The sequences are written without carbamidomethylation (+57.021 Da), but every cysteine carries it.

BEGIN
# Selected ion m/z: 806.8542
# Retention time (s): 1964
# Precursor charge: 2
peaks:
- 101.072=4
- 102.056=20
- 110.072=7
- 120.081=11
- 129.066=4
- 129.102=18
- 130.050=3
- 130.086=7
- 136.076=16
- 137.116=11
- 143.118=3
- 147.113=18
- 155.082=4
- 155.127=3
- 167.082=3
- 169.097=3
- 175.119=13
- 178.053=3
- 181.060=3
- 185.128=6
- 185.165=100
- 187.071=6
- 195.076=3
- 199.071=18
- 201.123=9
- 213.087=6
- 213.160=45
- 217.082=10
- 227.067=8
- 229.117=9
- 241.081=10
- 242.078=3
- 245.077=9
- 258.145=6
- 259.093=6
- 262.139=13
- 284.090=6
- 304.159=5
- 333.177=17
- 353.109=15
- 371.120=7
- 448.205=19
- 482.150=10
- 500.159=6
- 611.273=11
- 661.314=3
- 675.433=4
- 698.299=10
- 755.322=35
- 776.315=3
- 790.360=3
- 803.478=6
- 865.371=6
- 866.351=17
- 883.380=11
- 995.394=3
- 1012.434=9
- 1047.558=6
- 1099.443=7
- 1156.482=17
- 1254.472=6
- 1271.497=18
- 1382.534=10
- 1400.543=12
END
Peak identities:
147.113 y1
262.139 y2
333.177 y3
448.205 y4
611.273 y5
698.299 y6
755.322 y7
883.380 y8
1012.434 y9
1099.443 y10
1156.482 y11
1271.497 y12
1400.543 y13
213.160 b2
129.102 y1-18
130.086 y1-17
865.371 y8-18
866.351 y8-17
995.394 y9-17
1254.472 y12-17
1382.534 y13-18
185.165 a2
187.071 internal DA
199.071 internal SE-18
201.123 internal VE-28
217.082 internal SE
227.067 internal EN(deam)-18
229.117 internal VE
245.077 internal EN(deam)
101.072 imm Q
102.056 imm E
136.076 imm Y
Peptide call: IVEN(deam)GSEQGSYDADK (very strong)
Formula: C66H101N17O30
Error: +2.4 ppm
Intensity explained: 74%
Backbone bonds with an ion: 13 of 14
From protein: Protein SHQ1 homolog (SHQ1, Q6PI26)
Measured neutral mass: 1611.694 Da
Order taken from the database: I1-V2

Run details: Sample species: Homo sapiens. Sample details: material: breast tumour tissue (FFPE) spiked with super-SILAC mix. The sample was digested using trypsin. The data were collected using HCD fragmentation.